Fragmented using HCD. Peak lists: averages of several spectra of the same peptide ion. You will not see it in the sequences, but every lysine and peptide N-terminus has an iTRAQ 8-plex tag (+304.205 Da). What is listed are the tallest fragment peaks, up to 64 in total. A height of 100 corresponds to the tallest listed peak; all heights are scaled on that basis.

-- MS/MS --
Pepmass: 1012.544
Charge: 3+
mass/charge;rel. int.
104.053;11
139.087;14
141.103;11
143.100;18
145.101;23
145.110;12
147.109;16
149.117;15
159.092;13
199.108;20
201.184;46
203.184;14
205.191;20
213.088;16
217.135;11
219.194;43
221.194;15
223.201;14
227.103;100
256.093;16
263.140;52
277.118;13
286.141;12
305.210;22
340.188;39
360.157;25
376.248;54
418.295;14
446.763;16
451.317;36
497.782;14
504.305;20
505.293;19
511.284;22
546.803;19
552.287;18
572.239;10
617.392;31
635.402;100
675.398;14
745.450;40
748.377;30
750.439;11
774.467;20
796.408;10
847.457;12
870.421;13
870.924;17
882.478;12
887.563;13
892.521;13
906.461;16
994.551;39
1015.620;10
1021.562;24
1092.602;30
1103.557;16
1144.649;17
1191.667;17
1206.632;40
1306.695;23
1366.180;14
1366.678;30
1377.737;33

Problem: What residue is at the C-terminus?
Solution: Lysine, symbol K.

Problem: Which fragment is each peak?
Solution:
286.141 int(AVD)
305.210 tag ion
340.188 int(PEI)
360.157 int(DPF)
376.248 b1
451.317 y1
497.782 y6++
504.305 b3
572.239 int(PDPFD)
617.392 b4
635.402 y3
745.450 b5
750.439 y4
892.521 b6
994.551 y6
1021.562 b7
1092.602 b8
1191.667 b9
1206.632 y8
1306.695 b10
1377.737 b11

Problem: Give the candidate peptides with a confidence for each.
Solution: AGAIQFEAVDAPEIIPDPFDPSK
Probability correct: 99%
Alternatives: none close